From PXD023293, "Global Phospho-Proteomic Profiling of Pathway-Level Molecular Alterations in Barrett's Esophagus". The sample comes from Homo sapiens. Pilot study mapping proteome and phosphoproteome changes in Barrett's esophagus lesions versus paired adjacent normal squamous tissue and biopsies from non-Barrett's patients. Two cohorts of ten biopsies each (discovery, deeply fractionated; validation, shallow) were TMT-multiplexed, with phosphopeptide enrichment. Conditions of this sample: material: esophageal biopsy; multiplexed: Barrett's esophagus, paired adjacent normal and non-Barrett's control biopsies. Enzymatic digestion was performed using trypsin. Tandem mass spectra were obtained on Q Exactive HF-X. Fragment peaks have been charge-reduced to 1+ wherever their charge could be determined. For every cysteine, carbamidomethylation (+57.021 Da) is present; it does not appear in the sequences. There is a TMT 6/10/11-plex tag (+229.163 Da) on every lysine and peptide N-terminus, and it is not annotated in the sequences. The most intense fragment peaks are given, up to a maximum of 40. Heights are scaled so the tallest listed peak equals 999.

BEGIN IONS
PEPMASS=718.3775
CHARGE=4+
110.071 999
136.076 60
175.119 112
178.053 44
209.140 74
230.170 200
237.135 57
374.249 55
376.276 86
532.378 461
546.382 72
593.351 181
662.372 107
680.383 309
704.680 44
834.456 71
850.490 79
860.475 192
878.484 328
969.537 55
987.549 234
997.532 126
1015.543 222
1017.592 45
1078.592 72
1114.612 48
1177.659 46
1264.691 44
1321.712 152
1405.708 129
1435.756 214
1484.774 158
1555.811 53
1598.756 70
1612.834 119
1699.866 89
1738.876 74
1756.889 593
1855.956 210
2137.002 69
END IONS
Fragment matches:
175.119	y1
532.378	y2
1078.592	y7
1177.659	y8
1264.691	y9
1321.712	y10
1484.774	y11
1555.811	y12
1612.834	y13
1699.866	y14
1756.889	y15
1855.956	y16
593.351	b3
680.383	b4
878.484	b6
1015.543	b7
1114.612	b8
1738.876	y15-18
662.372	b4-18
860.475	b6-18
997.532	b7-18
850.490	a6
987.549	a7
1435.756	precursor^2+
209.140	int. HV-28
237.135	int. HV
110.071	imm(H)
136.076	imm(Y)
230.170	tag ion
Best candidate: TYVSPTHVGSGAYGSVCSAIDKR, probability 0.99
PTMs: only the fixed ones
Chemical formula: C119[13C]8H202N32[15N]2O39S
Calculated mass: 2869.4798 Da
Cleavages seen: 15 of 22
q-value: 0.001
Source protein: Mitogen-activated protein kinase 13 (MAPK13, O15264)
Residues: 24-46
Organism: Homo sapiens